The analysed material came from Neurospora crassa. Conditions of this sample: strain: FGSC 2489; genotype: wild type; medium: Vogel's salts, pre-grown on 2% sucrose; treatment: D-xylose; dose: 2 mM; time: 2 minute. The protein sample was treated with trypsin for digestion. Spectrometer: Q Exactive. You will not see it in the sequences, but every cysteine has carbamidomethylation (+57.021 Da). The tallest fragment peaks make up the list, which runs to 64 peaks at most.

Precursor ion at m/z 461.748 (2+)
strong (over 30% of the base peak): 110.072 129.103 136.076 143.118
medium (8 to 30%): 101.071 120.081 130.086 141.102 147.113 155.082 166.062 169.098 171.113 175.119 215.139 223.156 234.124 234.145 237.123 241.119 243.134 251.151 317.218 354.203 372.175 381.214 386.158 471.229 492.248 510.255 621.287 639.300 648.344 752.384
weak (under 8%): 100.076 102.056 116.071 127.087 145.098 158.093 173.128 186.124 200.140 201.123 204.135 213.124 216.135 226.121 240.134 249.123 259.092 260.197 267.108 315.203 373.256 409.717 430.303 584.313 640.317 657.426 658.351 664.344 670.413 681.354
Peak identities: 102.06 immonium E; 120.08 immonium F; 129.10 y1-H2O; 130.09 y1-NH3; 143.12 a2; 147.11 y1; 171.11 b2; 216.14 y2-H2O; 234.15 y2; 372.18 int IEE; 381.21 y3; 492.25 y4-H2O; 510.26 y4; 621.29 y5-H2O; 639.30 y5; 752.38 y6
Assignment: AVIEEFSK
Reliability: very strong
Molecular formula: C42H67N9O14
Observed mass: 921.481 Da
Stretches of unproven order: A1-V2